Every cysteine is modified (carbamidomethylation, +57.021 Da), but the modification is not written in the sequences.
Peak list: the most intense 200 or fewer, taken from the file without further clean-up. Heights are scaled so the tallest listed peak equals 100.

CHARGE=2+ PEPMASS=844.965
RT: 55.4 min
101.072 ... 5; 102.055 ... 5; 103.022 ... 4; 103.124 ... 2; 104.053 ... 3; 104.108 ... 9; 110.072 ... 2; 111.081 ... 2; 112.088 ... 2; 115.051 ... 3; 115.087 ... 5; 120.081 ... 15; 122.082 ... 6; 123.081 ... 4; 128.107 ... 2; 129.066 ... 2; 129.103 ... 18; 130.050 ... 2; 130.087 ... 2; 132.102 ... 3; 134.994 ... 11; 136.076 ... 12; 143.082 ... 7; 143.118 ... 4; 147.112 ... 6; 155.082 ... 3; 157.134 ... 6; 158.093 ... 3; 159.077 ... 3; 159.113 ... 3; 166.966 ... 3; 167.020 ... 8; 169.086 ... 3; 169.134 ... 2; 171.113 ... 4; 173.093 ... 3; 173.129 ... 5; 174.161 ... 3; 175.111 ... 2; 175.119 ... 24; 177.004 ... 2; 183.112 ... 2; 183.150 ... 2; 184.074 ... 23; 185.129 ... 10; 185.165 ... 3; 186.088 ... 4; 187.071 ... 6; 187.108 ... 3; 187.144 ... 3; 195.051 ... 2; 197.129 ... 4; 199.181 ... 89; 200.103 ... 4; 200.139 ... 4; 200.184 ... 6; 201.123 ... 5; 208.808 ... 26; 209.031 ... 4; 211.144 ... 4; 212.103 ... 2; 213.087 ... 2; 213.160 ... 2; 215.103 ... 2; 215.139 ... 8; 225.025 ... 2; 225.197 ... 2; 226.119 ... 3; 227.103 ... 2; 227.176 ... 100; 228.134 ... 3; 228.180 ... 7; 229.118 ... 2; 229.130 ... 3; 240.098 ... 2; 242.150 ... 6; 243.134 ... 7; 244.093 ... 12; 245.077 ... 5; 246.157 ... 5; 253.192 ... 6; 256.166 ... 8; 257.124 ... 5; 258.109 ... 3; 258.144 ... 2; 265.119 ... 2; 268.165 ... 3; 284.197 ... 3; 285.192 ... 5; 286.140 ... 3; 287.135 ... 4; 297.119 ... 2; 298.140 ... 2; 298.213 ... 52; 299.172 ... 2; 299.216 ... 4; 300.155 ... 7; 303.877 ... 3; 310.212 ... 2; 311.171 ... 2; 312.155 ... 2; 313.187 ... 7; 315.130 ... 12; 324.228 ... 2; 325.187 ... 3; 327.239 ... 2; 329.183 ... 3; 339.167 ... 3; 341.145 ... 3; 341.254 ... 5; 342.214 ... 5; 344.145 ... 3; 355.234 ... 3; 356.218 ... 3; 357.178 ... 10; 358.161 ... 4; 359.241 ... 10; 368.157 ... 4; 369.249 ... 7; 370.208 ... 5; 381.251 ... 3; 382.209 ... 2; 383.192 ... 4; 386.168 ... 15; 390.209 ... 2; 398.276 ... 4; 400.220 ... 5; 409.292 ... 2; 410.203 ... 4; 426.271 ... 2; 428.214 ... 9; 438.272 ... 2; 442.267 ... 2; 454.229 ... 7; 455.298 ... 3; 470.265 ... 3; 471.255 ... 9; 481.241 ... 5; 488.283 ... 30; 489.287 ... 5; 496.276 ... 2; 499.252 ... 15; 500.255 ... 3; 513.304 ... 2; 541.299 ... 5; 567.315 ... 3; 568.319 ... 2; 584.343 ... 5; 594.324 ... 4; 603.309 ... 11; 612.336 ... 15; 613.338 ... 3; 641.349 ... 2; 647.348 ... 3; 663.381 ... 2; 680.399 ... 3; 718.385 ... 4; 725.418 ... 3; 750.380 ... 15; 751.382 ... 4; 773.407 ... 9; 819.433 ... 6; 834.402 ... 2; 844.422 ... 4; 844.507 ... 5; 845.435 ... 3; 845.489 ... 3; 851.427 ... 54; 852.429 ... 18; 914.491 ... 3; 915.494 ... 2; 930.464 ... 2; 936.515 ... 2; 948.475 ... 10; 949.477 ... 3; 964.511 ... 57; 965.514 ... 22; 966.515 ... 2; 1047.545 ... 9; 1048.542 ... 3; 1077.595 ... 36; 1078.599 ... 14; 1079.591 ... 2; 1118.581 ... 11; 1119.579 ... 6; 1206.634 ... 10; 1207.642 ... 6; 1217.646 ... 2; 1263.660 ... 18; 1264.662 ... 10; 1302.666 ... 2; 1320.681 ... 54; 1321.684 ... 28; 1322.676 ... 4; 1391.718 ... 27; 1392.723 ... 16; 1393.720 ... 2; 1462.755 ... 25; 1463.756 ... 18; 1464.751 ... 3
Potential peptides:
1) LLAAGGEIITFDELAR (confidence 0.99)
Modified residues: none
Molecular formula: C76H125N19O24
Calculated monoisotopic mass: 1687.9145 Da
Share of listed intensity explained: 66%
Order not fixed by the main ion series: none
Peaks accounted for: 227.176 = b2+, 199.181 = a2+, 964.511 = y8+, 1320.681 = y12+, 851.427 = y7+, 298.213 = b3+, 1077.595 = y9+, 488.283 = y4+, 1321.684 = y12+ isotope, 1391.718 = y13+, 1462.755 = y14+, 175.119 = y1+, 965.514 = y8+ isotope, 1263.660 = y11+, 1463.756 = y14+ isotope, 852.429 = y7+ isotope, 1392.723 = y13+ isotope, 120.081 = immonium F, 750.380 = y6+, 612.336 = b7+, 1078.599 = y9+ isotope, 244.093 = GGE internal, 315.130 = AGGE internal, 603.309 = y5+, 185.129 = LA internal, 359.241 = y3+, 1264.662 = y11+ isotope, 1206.634 = y10+, 357.178 = GGEI internal, 471.255 = y4-NH3+, 256.166 = LAA internal, 215.139 = IT internal, 313.187 = LAAG internal, 228.180 = b2+ isotope, 243.134 = EI internal, 300.155 = GEI internal, 369.249 = b4+, 143.082 = AA internal, 200.184 = a2+ isotope, 1207.642 = y10+ isotope, 187.071 = GE internal, 157.134 = LA-CO internal, 341.254 = a4+, 246.157 = y2+, 584.343 = a7+, 101.072 = AG-CO internal, 342.214 = y3-NH3+, 102.055 = immonium E, 489.287 = y4+ isotope, 245.077 = DE internal, 257.124 = AAGG internal, 115.087 = AA-CO internal, 751.382 = y6+ isotope, 186.088 = AGG internal, 358.161 = DEL internal, 299.216 = b3+ isotope, 398.276 = a5+, 200.103 = AAG internal, 197.129 = IT-H2O internal, 594.324 = b7-H2O+, 158.093 = y1-NH3+, 229.130 = y2-NH3+, 725.418 = b8+, 613.338 = b7+ isotope, 1464.751 = y14+ 2nd isotope, 159.077 = GE-CO internal, 187.144 = IT-CO internal, 356.218 = EII internal, 115.051 = GG internal, 1393.720 = y13+ 2nd isotope, 426.271 = b5+, 1302.666 = y12-H2O+, 966.515 = y8+ 2nd isotope, 129.066 = AG internal, 834.402 = y7-NH3+, 112.088 = immonium R-NH3

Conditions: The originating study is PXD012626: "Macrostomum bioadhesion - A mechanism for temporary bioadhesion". Organism(s): Macrostomum lignano. Conditions of this sample: strain: DV1. The proteins underwent trypsin digestion. Fragmentation by HCD; spectra measured on Q Exactive.